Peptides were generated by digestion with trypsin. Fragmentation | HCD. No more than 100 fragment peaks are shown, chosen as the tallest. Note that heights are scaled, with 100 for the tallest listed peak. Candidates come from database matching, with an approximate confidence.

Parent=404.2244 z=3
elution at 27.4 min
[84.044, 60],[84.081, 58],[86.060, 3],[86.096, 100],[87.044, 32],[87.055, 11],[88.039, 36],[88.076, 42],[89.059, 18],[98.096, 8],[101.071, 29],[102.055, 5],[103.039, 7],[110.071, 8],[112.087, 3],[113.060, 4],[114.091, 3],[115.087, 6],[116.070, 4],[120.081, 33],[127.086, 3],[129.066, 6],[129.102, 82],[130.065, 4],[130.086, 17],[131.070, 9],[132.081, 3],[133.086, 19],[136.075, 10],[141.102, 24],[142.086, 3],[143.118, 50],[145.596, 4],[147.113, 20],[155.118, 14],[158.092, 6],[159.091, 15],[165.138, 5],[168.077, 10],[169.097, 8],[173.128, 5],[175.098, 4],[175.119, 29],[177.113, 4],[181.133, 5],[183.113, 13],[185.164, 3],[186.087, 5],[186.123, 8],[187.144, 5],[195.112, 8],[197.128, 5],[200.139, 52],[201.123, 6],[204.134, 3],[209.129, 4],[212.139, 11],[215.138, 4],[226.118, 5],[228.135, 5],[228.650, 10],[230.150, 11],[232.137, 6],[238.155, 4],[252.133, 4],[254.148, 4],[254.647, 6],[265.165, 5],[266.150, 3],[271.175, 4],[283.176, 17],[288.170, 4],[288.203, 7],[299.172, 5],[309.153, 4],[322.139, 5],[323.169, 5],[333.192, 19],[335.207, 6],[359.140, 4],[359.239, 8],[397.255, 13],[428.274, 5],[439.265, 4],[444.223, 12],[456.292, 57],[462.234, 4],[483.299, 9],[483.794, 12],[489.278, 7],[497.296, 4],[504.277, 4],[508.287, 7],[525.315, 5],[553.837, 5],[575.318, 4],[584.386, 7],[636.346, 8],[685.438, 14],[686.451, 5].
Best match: (cam)-KPPQQLEWK
Conf.: 70%
Ion assignments: 147.113: y1, 333.192: y2, 462.234: y3, 575.318: y4, 186.123: b1, 283.176: b2, 508.287: b4, 254.647: b4^2, 636.346: b5, 129.102: y1-H2O, 130.086: y1-NH3, 444.223: y3-H2O, 265.165: b2-H2O, 266.150: b2-NH3, 133.086: b2-H2O^2, 323.169: int. PPQ, 84.044: imm E-H2O, 84.081: imm K-NH3, 86.096: imm L/I, 101.071: imm Q, 102.055: imm E, 159.091: imm W